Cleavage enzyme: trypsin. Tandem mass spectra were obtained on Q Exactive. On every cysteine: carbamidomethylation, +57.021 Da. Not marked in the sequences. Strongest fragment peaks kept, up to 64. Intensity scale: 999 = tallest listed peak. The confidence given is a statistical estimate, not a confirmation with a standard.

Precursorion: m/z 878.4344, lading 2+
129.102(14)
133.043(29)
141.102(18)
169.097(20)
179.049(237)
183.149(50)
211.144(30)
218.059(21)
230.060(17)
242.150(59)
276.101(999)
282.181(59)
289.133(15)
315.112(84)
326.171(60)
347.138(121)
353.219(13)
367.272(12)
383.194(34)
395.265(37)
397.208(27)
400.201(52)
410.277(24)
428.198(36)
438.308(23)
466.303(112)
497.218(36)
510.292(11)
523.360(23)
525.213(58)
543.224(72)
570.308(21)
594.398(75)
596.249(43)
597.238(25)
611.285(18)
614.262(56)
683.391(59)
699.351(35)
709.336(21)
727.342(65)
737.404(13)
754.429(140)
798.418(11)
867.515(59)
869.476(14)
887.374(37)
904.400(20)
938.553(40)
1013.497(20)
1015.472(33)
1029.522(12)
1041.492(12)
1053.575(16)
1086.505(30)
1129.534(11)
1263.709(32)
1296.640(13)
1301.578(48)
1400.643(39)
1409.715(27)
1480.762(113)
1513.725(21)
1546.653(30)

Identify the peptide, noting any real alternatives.
CGPLDAICKPLALAPC
Chance of being right: 99%

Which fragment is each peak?
133.043: a1
141.102: int AP-CO
169.097: int AP
179.049: y1
183.149: int PL-CO
211.144: int PL
218.059: b2
276.101: y2
282.181: int PLA
289.133: int CK
315.112: b3
326.171: int PLD
347.138: y3
353.219: int ALAP
383.194: int GPLD
395.265: int PLAL
397.208: int PLDA
400.201: a4
410.277: int KPLA
428.198: b4
466.303: int PLALA
510.292: int PLDAI
525.213: b5-H2O
543.224: b5
596.249: b6-H2O
614.262: b6
699.351: a7
709.336: b7-H2O
727.342: b7
798.418: y15^2+
887.374: b8
1015.472: b9
1029.522: y9
1296.640: b12
1409.715: b13
1480.762: b14

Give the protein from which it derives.
GroES-like protein (mtnN, S5ZL79, Treponema pedis), residues 22 to 37 (shared; other genes: 1).

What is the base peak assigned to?
The ion observed at m/z 276.101 is y2. It represents the last 2 residues (PC), charge 1+.

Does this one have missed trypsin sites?
No missed cleavages.